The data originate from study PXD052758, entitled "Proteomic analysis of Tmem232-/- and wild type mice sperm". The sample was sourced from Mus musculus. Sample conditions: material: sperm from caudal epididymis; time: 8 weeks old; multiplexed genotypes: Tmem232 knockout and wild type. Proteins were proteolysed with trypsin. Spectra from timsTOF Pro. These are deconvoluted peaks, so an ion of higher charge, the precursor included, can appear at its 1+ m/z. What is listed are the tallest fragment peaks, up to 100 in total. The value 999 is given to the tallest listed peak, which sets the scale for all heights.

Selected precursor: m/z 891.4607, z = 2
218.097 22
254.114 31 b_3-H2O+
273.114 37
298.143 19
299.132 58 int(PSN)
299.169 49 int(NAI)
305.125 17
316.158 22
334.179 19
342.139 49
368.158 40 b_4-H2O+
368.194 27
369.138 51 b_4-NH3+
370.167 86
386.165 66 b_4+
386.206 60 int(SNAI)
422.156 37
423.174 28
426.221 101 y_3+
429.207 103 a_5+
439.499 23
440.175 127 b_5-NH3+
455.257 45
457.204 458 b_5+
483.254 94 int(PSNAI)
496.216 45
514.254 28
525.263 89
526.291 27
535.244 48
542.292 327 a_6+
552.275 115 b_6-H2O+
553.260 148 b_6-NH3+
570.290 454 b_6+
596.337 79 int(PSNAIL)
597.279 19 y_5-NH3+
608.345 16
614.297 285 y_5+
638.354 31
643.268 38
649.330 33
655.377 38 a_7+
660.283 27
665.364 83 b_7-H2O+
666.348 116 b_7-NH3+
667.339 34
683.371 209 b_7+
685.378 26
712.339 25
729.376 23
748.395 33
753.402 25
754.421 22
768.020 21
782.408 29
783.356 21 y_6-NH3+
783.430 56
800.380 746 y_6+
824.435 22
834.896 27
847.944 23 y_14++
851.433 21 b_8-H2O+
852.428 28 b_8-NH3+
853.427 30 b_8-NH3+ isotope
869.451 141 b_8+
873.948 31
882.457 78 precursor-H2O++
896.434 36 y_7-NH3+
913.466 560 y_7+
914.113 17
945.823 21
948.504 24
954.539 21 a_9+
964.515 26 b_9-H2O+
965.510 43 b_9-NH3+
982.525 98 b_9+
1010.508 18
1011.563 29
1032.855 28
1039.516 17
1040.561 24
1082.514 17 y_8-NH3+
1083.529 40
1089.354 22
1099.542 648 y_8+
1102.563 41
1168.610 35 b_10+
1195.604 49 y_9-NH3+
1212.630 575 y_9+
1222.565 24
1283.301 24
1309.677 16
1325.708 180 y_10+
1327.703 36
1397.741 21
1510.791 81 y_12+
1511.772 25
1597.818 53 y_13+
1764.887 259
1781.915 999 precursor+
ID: SPSNAILWLWTSHNR - 0.99
Mods: none; Elemental formula: C81H120N24O22; Bond coverage: 11 of 14; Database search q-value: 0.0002; Protein match: Sulfhydryl oxidase 1 (Qsox1, Q8BND5); Measured neutral mass: 1780.907 Da; Residues the ladder does not order: T11-S12, H13-R15